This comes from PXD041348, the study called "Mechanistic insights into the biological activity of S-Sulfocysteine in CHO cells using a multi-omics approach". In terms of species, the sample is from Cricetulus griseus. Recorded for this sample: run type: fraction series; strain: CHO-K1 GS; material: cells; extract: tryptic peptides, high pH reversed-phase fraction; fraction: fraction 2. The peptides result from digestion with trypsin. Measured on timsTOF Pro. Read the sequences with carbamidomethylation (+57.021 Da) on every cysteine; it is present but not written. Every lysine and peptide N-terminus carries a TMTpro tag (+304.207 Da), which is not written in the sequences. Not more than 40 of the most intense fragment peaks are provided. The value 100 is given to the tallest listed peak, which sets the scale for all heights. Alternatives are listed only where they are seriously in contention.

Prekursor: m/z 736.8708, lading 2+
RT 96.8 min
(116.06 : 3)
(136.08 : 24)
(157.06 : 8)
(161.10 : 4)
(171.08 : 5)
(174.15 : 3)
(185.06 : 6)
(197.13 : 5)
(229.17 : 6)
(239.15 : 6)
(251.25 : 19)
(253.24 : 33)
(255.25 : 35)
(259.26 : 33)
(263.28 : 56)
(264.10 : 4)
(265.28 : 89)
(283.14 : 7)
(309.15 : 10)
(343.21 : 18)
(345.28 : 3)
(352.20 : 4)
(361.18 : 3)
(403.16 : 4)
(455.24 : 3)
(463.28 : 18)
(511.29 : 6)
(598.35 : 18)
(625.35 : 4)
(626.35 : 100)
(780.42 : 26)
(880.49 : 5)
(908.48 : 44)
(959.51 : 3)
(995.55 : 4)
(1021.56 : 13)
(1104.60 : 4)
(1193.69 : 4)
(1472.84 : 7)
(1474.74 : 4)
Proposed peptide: SAYPGQITSNM - 0.99
Molecular formula: C57[13C]7H102N14[15N]2O21S
Error: -2.1 ppm
Intensity explained: 40%
Backbone bonds with an ion: 6 of 10
Protein match: Serine protease 1 (PRSS1, P00760)
Organism: Bos taurus
Neutral mass: 1471.727 Da
Termini: one end was not made by the enzyme
Interpreted peaks:
m/z 264.10: y2
m/z 463.28: b2
m/z 626.35: b3
m/z 780.42: b5
m/z 908.48: b6
m/z 1021.56: b7
m/z 1104.60: b8-H2O
m/z 598.35: a3
m/z 880.49: a6
m/z 283.14: internal PGQ
m/z 136.08: imm Y